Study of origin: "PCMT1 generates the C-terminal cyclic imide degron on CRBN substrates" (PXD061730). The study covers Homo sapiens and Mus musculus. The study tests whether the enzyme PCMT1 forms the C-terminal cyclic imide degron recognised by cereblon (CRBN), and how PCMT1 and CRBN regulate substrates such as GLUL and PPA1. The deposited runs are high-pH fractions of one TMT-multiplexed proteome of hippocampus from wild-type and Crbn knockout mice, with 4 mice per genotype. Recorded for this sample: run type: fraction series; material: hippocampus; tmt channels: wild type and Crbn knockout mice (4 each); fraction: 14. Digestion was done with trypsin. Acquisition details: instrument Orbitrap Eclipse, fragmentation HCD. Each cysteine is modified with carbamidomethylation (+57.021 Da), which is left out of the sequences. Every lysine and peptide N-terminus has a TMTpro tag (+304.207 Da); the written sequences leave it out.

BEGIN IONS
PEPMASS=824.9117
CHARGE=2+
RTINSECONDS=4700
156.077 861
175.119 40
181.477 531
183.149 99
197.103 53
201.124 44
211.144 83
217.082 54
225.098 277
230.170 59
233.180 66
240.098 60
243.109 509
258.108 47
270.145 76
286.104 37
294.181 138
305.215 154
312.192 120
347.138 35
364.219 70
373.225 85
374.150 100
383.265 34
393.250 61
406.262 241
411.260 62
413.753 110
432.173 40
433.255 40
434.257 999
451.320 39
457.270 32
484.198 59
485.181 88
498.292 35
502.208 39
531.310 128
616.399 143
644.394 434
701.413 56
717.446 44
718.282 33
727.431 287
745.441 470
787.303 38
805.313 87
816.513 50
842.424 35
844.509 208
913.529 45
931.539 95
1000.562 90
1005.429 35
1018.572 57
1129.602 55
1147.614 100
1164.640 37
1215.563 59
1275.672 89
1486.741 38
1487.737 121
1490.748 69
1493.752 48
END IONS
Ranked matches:
1) EPITVSSEQMSH, secure, 99%
PTMs: only the fixed ones | Calculated monoisotopic mass: 1647.8099 Da | Source protein: Carbonic anhydrase 2 (Ca2, P00920) | Observed mass: 1647.809 Da | Residues the ladder does not order: none
Fragment matches:
m/z 434.257: b1
m/z 156.077: y1
m/z 243.109: y2
m/z 745.441: b4
m/z 644.394: b3
m/z 727.431: b4-H2O
m/z 225.098: y2-H2O
m/z 406.262: a1
m/z 844.509: b5
m/z 305.215: whole tag
m/z 616.399: a3
m/z 294.181: internal-PIT-H2O
m/z 531.310: b2
m/z 312.192: internal-PIT
m/z 374.150: y3
m/z 1147.614: b8
m/z 183.149: internal-PI-CO
m/z 931.539: b6
m/z 1000.562: b7-H2O
m/z 1275.672: b9
m/z 485.181: y4-NH3
m/z 805.313: y7
m/z 211.144: internal-PI
m/z 411.260: internal-PITV
m/z 240.098: internal-EQ-H2O
m/z 484.198: y4-H2O
m/z 1215.563: y11
m/z 1018.572: b7
m/z 1129.602: b8-H2O
m/z 217.082: internal-SE
m/z 816.513: a5
m/z 1493.752: b11
m/z 258.108: internal-EQ
m/z 913.529: b6-H2O
m/z 717.446: a4
m/z 201.124: internal-TV
m/z 432.173: internal-SSEQ
m/z 502.208: y4
m/z 787.303: y7-H2O
m/z 498.292: internal-PITVS
m/z 347.138: internal-QMS
m/z 1005.429: y9
m/z 718.282: y6